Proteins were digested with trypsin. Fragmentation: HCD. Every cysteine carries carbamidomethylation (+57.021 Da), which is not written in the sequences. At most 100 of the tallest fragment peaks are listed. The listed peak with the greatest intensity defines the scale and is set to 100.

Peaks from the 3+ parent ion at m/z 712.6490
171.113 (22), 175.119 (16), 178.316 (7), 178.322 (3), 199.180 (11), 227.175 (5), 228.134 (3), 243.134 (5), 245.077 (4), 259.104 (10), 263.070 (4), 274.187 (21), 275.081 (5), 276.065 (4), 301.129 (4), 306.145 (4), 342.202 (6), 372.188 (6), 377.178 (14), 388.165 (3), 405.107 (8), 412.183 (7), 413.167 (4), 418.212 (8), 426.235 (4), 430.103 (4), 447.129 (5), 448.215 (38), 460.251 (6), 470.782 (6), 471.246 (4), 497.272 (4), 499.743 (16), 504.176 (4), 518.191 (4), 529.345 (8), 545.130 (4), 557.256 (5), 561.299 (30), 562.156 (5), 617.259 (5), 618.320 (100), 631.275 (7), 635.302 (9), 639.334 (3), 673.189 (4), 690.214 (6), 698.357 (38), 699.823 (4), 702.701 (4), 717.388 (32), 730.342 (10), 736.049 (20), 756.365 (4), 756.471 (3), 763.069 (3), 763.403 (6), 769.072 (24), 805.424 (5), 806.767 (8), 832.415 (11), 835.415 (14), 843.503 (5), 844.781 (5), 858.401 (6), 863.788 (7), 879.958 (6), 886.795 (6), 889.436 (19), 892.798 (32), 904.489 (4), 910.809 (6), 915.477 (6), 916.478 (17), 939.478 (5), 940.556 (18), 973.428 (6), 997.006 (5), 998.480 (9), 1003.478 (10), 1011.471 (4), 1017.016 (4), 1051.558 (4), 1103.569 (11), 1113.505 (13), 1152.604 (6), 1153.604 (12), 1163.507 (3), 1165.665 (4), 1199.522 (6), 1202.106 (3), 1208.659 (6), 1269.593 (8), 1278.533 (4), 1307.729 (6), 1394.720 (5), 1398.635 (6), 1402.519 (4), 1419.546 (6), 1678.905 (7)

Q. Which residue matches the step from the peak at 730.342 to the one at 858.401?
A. The distance between the peaks is 128.059, which fits the residue mass of glutamine (Q), 128.059.

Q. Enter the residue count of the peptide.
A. Number of residues: 19.

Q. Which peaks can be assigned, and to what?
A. 175.119 = y1, 377.178 = y3, 448.215 = y4, 561.299 = y5, 618.320 = y6, 717.388 = y7, 832.415 = y8, 889.436 = y9, 1003.478 = y10, 1163.507 = y11, 1278.533 = y12, 227.175 = b2, 342.202 = b3, 471.246 = b4, 631.275 = b5, 730.342 = b6, 858.401 = b7, 973.428 = b8, 1419.546 = b12, 1402.519 = b12-NH3, 199.180 = a2, 388.165 = CVQ internal, 405.107 = DEC internal, 447.129 = DCNG internal, 504.176 = DECV internal, 518.191 = LDEC internal

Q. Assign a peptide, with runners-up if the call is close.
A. {"LLDECVQDCNGDVGLASDR": "99%"}
Likely interfering peptide: VASGNLVTARPIGVLEGVDYHHTGEVR (4+), giving 171.113 = b2, 274.187 = y2, 460.251 = y4, 698.357 = y6, 835.415 = y7, 998.480 = y8, 1113.505 = y9, 1269.593 = y11, 1398.635 = y12